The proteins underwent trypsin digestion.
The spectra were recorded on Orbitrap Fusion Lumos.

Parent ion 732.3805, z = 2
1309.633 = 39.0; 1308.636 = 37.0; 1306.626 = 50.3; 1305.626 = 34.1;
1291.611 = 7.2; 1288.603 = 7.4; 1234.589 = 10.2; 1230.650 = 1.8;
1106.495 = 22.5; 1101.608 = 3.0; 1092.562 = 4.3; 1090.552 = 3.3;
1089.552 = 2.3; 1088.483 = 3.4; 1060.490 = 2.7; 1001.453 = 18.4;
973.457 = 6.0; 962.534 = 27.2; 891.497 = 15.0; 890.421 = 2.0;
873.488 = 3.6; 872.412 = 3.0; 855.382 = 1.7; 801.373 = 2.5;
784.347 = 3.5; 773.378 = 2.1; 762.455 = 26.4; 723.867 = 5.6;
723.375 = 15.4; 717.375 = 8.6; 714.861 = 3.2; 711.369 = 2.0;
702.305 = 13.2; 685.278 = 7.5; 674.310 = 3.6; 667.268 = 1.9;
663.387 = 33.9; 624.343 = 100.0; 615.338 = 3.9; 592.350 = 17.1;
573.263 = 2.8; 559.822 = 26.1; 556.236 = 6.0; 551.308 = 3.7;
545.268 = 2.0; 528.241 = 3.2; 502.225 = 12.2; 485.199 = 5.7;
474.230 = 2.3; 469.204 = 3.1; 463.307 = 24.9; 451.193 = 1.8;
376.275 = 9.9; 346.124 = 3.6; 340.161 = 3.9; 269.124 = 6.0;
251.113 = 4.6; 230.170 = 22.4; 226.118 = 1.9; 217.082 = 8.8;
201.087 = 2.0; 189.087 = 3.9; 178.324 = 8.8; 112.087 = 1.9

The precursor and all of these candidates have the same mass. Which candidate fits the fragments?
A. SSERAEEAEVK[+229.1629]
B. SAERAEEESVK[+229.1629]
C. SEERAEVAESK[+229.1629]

Choose C, SEERAEVAESK[+229.1629].

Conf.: 0.99
Matched peaks:
112.087  R-17 immonium
189.087  a2
201.087  internal AE
217.082  b2
230.170  whole tag
346.124  b3
376.275  y1
463.307  y2
474.230  a4
485.199  b4-17
502.225  b4
545.268  a5
551.308  y8-17^2
556.236  b5-17
559.822  y8^2
573.263  b5
592.350  y3
615.338  y9-18^2
624.343  y9^2
663.387  y4
674.310  a6
685.278  b6-17
702.305  b6
723.375  precursor-18^2
723.867  precursor-17^2
762.455  y5
773.378  a7
784.347  b7-17
801.373  b7
855.382  b8-17
872.412  b8
873.488  y6-18
891.497  y6
962.534  y7
973.457  a9
1001.453  b9
1060.490  a10
1088.483  b10
1101.608  y8-17
1230.650  y9-17